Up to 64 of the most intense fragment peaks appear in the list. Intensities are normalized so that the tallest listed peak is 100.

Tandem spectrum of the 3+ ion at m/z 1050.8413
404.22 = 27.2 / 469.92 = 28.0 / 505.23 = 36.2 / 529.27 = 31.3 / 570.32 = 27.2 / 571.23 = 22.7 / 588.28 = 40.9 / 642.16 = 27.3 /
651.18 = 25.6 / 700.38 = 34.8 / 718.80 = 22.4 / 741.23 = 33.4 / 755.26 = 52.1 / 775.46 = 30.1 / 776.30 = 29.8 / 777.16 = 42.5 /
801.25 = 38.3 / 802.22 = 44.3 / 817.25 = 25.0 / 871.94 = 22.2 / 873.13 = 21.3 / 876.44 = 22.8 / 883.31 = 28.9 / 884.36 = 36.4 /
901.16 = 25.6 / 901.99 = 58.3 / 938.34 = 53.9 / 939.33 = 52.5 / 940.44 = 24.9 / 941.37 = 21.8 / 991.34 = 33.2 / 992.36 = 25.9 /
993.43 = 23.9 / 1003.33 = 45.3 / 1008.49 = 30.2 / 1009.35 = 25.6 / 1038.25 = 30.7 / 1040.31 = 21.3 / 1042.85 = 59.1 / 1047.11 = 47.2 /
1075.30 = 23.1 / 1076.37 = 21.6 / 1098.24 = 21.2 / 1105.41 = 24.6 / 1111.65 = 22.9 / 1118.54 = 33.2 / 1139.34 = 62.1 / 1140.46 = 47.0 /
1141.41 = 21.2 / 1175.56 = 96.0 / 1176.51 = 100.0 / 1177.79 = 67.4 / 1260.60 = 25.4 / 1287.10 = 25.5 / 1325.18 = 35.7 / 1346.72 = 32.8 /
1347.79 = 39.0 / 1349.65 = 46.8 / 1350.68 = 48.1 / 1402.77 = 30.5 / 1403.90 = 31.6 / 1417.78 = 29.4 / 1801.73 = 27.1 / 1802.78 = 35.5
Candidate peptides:
1. RQPM[Oxidation]PDPGLMPLPDTAADLDWSNLVDAAK - very likely
Modifications: oxidation on M4
Error: -4.5 ppm
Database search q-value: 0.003
Source protein: Signal-induced proliferation-associated 1-like protein 1 (SIPA1L1, O43166)
Residues: 1659-1687
Peak assignments: 404.22 y4, 529.27 b4, 570.32 b10 2+, 741.23 b6, 817.25 y8, 901.16 y17 2+, 1003.33 y9, 1008.49 b9, 1118.54 y10, 1139.34 b10, 1140.46 b10 iso1, 1346.72 y12, 1349.65 b12, 1350.68 b12 iso1, 1417.78 y13, 1801.73 y17, 1802.78 y17 iso1

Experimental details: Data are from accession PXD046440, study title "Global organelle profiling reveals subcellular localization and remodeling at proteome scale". The study's record names Homo sapiens and Human coronavirus OC43. Peptides were produced with trypsin as the protease. Instrument: Orbitrap Fusion Lumos, HCD. Low-resolution MS/MS; allow 0.5 m/z on fragment masses.